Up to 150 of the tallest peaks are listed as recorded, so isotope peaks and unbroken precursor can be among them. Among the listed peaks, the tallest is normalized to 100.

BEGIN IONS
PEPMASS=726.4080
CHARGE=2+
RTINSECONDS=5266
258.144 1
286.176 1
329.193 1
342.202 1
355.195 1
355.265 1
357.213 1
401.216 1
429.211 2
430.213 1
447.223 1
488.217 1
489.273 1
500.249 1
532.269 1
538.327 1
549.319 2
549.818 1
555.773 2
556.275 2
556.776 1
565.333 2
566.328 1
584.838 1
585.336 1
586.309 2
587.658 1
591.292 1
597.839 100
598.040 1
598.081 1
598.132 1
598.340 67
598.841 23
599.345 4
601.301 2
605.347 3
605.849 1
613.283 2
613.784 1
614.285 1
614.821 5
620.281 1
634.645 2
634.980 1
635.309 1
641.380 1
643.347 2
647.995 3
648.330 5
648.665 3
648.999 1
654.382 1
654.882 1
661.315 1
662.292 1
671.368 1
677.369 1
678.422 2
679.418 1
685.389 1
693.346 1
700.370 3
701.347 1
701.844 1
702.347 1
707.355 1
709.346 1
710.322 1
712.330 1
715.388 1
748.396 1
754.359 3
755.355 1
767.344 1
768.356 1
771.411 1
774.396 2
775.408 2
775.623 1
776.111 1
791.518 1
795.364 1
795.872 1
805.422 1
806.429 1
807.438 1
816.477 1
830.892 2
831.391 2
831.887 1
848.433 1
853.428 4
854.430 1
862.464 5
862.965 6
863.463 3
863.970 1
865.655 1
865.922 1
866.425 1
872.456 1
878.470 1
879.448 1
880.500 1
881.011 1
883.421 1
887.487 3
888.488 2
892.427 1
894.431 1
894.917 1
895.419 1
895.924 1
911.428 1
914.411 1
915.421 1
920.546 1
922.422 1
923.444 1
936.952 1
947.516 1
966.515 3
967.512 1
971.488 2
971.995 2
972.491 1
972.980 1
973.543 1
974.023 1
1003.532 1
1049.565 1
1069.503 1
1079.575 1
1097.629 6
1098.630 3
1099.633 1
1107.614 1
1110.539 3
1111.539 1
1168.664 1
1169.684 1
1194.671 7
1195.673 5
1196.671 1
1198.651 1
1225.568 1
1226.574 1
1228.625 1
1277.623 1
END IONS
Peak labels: 532.27 y4+; 661.32 y5+; 774.40 y6+; 887.49 y7+; 1097.63 y9+; 549.32 y9++; 1194.67 y10+; 597.84 y10++; 654.38 y11++; 258.14 b3+; 355.20 b4+; 565.33 b6+; 678.42 b7+; 791.52 b8+; 920.55 b9+; 549.82 y9++ 13C; 654.88 y11++ 13C; 888.49 y7+ 13C; 1098.63 y9+ 13C; 1099.63 y9+ 13C2; 1195.67 y10+ 13C; 1196.67 y10+ 13C2
Putative peptide: SGIPPIILQ[+0.9840]EIDR - 40%
Precursor neutral mass: 1450.801 Da

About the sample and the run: Proteins were proteolysed with trypsin. Acquisition details: instrument LTQ Orbitrap Velos, fragmentation CID.